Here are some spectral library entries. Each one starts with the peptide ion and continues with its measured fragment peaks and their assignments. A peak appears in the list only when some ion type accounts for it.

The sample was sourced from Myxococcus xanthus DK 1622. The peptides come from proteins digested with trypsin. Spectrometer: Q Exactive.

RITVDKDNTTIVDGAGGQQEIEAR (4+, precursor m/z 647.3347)
[
186.088 | 23 <GQ internal>
243.109 | 16 <GGQ internal>
246.156 | 70 <y2>
364.190 | 20 <y6-H2O(2+)>
375.200 | 65 <y3>
428.220 | 13 <y7-H2O(2+)>
470.310 | 15 <b4>
488.283 | 79 <y4>
549.267 | 40 <y11-H2O(2+)>
563.798 | 16 <b10-H2O(2+)>
585.339 | 24 <b5>
599.316 | 16 <y5-H2O>
617.326 | 95 <y5>
620.338 | 17 <b11-H2O(2+)>
629.346 | 26 <b11(2+)>
669.874 | 11 <b12-H2O(2+)>
678.877 | 22 <b12(2+)>
727.379 | 14 <y6-H2O>
728.360 | 33 <y6-NH3>
736.393 | 12 <b13(2+)>
745.384 | 100 <y6>
764.902 | 28 <b14(2+)>
856.415 | 11 <y7-NH3>
873.444 | 13 <y7>
930.464 | 10 <y8>
970.462 | 10 <y9-NH3>
987.487 | 17 <y9>
]
Reliability: very high, 99%

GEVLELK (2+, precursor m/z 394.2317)
[
72.082 | 88 <immonium V>
84.045 | 19 <immonium E-H2O>
84.081 | 21 <immonium K-NH3>
86.097 | 100 <immonium L/I>
102.055 | 17 <immonium E>
129.102 | 36 <y1-H2O>
130.086 | 24 <y1-NH3>
147.113 | 58 <y1>
159.076 | 82 <a2>
185.165 | 19 <VL-CO internal>
187.071 | 60 <b2>
213.160 | 31 <VL internal>
242.186 | 8 <y2-H2O>
243.133 | 16 <LE internal>
260.197 | 45 <y2>
342.201 | 19 <EVL internal>
371.229 | 16 <y3-H2O>
389.239 | 16 <y3>
502.323 | 35 <y4>
601.392 | 37 <y5>
]
Reliability: very high, 99%

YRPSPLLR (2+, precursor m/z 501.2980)
[
70.066 | 61 <immonium P>
86.097 | 100 <immonium L/I>
112.087 | 13 <immonium R-NH3>
136.076 | 33 <immonium Y>
158.093 | 10 <y1-NH3>
175.119 | 70 <y1>
271.177 | 9 <y2-NH3>
301.158 | 11 <b5(2+)>
303.145 | 65 <b2-NH3>
320.172 | 28 <b2>
498.342 | 8 <y4>
682.425 | 70 <y6>
714.393 | 17 <b6>
799.482 | 14 <a7>
827.478 | 9 <b7>
]
Reliability: very high, 98%

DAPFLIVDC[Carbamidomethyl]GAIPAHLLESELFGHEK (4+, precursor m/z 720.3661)
[
199.180 | 18 <LI-CO internal>
217.134 | 38 <PF-CO internal>
227.175 | 11 <LI internal>
242.150 | 24 <GAI internal>
245.129 | 41 <PF internal>
284.124 | 16 <b3>
289.097 | 15 <C[Carbamidomethyl]GA internal>
306.155 | 19 <PAH internal>
358.213 | 51 <PFL internal>
404.124 | 16 <DC[Carbamidomethyl]GA internal>
419.240 | 19 <IPAH internal>
431.193 | 12 <b4>
470.235 | 20 <y4>
471.298 | 25 <PFLI internal>
532.322 | 12 <PAHLL internal>
544.275 | 15 <b5>
570.365 | 16 <PFLIV internal>
617.302 | 25 <y5>
657.359 | 12 <b6>
685.390 | 12 <PFLIVD internal>
730.390 | 17 <y6>
803.914 | 100 <y14(2+)>
860.456 | 28 <y15(2+)>
924.490 | 25 <y17(2+)>
946.466 | 21 <y8>
1004.505 | 13 <y18(2+)>
1062.018 | 22 <y19(2+)>
1075.511 | 22 <y9>
1188.591 | 28 <y10>
1301.672 | 12 <y11>
1606.823 | 25 <y14>
]
Reliability: very high, 99%